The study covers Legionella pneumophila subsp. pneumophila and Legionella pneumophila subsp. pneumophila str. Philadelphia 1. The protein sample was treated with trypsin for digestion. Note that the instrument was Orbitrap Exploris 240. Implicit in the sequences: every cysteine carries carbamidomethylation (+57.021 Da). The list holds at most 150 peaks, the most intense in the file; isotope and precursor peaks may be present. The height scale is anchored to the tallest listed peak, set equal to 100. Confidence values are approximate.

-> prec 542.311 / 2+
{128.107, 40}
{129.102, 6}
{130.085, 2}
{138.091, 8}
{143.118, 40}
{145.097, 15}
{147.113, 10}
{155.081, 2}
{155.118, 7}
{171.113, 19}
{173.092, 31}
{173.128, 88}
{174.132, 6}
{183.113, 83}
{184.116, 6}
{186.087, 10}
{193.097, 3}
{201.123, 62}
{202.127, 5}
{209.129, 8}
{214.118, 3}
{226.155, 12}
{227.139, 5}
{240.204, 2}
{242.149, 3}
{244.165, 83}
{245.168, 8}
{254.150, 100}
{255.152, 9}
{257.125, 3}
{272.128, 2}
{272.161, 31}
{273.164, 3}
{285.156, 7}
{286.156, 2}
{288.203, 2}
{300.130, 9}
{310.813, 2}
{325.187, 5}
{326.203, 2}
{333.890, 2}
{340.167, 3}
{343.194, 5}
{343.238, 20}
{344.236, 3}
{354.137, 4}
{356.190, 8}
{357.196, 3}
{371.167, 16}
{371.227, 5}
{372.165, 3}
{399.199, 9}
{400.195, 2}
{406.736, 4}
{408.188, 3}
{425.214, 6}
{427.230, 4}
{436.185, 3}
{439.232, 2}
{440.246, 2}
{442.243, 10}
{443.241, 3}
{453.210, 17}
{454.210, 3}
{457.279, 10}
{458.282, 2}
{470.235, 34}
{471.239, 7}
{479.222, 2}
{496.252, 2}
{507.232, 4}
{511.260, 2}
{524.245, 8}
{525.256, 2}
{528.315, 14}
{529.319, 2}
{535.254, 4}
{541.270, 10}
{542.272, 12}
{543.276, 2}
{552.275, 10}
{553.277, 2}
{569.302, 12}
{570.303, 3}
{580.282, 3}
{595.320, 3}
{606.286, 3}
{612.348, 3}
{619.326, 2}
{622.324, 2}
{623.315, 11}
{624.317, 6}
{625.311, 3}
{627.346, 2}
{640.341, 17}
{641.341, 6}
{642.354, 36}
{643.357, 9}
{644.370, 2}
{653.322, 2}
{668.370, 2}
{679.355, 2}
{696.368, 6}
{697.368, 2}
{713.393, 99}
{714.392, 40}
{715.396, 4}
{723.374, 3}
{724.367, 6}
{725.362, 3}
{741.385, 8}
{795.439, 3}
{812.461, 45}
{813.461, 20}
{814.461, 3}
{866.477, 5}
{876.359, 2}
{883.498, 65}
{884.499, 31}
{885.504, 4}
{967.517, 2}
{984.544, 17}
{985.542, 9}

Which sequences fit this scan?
{"VTAVANANVPK": "very high"}

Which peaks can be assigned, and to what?
147.113 y1+, 244.165 y2+, 343.238 y3+, 457.279 y4+, 528.315 y5+, 642.354 y6+, 713.393 y7+, 812.461 y8+, 406.736 y8++, 883.498 y9+, 984.544 y10+, 201.123 b2+, 272.161 b3+, 371.227 b4+, 627.346 b7+, 741.385 b8+, 129.102 y1-H2O+, 130.085 y1-NH3+, 226.155 y2-H2O+, 227.139 y2-NH3+, 326.203 y3-NH3+, 440.246 y4-NH3+, 696.368 y7-NH3+, 795.439 y8-NH3+, 866.477 y9-NH3+, 967.517 y10-NH3+, 183.113 b2-H2O+, 254.150 b3-H2O+, 723.374 b8-H2O+, 724.367 b8-NH3+, 173.128 a2+, 143.118 int AV-CO, 145.097 int TA-CO, 155.081 int TA-H2O, 171.113 int AV, 173.092 int TA, 186.087 int AN, 214.118 int NV, 242.149 int AVA, 257.125 int ANA, 285.156 int VAN, 300.130 int NAN, 356.190 int AVAN, 371.167 int ANAN, 399.199 int NANV, 174.132 a2+ M+1, 184.116 b2-H2O+ M+1, 202.127 b2+ M+1, 245.168 y2+ M+1, 255.152 b3-H2O+ M+1, 273.164 b3+ M+1, 357.196 int AVAN M+1, 458.282 y4+ M+1, 529.319 y5+ M+1, 643.357 y6+ M+1, 697.368 y7-NH3+ M+1, 714.392 y7+ M+1, 715.396 y7+ M+2, 813.461 y8+ M+1, 814.461 y8+ M+2, 884.499 y9+ M+1, 885.504 y9+ M+2, 985.542 y10+ M+1

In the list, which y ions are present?
y1, y2, y3, y4, y5, y6, y7, y8, y9 and y10.

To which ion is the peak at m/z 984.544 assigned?
m/z 984.544: y10+, the last 10 residues (TAVANANVPK), charge 1+.

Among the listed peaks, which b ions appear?
b2, b3, b4, b7 and b8.

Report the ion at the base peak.
Identity of m/z 254.150: b3-H2O+ - the first 3 residues (VTA), charge 1+ after loss of water.